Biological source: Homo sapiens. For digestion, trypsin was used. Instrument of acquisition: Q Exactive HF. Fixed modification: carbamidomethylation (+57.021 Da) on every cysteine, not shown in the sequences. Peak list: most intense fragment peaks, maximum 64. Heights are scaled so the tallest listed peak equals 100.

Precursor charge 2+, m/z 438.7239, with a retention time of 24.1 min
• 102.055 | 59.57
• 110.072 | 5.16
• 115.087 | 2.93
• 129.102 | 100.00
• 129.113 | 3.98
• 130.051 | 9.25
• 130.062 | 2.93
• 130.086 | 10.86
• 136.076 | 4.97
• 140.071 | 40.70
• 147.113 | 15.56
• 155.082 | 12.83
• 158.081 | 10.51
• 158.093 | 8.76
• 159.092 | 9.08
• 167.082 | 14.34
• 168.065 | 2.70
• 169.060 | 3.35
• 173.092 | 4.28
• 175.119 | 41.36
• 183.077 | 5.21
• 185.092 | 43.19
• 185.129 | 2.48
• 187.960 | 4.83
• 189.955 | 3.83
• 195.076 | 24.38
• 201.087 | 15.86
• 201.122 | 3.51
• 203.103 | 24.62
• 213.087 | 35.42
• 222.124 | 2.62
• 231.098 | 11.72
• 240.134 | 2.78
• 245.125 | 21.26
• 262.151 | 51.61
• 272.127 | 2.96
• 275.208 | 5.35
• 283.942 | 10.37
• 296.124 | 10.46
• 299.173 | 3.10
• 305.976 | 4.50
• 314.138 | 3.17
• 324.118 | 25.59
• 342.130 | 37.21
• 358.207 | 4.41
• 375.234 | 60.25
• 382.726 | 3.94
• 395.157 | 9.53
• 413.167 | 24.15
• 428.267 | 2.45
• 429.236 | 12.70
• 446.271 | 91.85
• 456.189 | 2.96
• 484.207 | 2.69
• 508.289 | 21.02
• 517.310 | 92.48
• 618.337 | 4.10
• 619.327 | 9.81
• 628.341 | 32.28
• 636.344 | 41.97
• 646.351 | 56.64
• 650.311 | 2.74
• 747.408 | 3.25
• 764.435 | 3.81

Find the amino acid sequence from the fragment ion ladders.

The precursor at m/z 438.7239 with charge 2+ has a neutral mass of 875.433 Da.

y ions in order from the C-terminus, measured from water plus a proton (19.018):
y1 175.119: +156.101 = R
y2 262.151: +87.032 = S
y3 375.234: +113.083 = L/I
y4 446.271: +71.037 = A
y5 517.310: +71.039 = A
y6 646.351: +129.041 = E
Remainder from the last y ion to MH+: 230.09 = possibly E + T, or M + V (order not shown)

Sequence with mass gaps: [230.09]EAALSR. L = Leu or Ile.

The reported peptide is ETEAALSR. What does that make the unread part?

230.09: ET, 230.090 by calculation
Whole peptide: calculated 875.435 Da, measured 875.433.

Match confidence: 99%
Fragment ions:
a1: 102.055
imm R: 129.113
y1-NH3: 158.093
internal EA-CO: 173.092
y1: 175.119
internal EA-H2O: 183.077
internal AL: 185.129
internal EA: 201.087
internal LS: 201.122
a2: 203.103
b2-H2O: 213.087
b2: 231.098
y2-NH3: 245.125
y2: 262.151
b3-H2O: 342.130
y3-NH3: 358.207
y3: 375.234
b4-H2O: 413.167
y4: 446.271
b5-H2O: 484.207
y5: 517.310
y6-H2O: 628.341
y6: 646.351